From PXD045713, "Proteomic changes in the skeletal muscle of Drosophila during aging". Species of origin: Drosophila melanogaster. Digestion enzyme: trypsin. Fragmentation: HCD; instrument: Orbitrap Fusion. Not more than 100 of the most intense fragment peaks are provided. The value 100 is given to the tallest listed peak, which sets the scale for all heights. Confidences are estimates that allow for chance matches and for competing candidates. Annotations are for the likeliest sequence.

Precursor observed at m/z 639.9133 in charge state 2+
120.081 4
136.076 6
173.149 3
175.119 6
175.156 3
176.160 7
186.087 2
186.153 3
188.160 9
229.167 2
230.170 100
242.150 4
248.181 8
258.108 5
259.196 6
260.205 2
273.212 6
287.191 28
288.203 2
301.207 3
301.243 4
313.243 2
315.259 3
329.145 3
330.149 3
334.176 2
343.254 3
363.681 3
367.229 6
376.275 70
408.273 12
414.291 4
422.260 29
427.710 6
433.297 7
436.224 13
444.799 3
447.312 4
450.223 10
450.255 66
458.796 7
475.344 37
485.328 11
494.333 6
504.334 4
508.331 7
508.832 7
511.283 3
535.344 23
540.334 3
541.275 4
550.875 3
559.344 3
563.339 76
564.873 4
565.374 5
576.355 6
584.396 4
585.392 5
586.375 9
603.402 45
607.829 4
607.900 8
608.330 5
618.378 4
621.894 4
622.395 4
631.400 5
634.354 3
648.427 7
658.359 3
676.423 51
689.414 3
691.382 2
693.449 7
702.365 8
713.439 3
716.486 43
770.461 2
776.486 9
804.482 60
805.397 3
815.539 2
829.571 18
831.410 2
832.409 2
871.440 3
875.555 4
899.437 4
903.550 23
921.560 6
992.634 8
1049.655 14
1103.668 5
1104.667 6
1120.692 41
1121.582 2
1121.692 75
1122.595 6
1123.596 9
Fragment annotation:
intact tag	230.170
b3	563.339
y1	376.275
b2	450.255
b5	804.482
b4	676.423
y3	603.402
y4	716.486
y2	475.344
a2	422.260
b1	287.191
a3	535.344
b6	903.550
y5	829.571
y3-NH3	586.375
a5	776.486
y6	992.634
a4	648.427
Y immonium	136.076
a1	259.196
p-NH3(2+)	631.400
y3-H2O	585.392
a6	875.555
internal-IQ	242.150
Sequence: [TMT6plex]-GYIIQVK[TMT6plex]
Estimated confidence: almost certain
Runners-up: none found
Formula: C55[13C]8H105N11[15N]2O14
Calculated mass: 1277.8113 Da
Precursor mass error: +0.6 ppm
Intensity explained: 61%
Backbone bonds with an ion: 6 of 6
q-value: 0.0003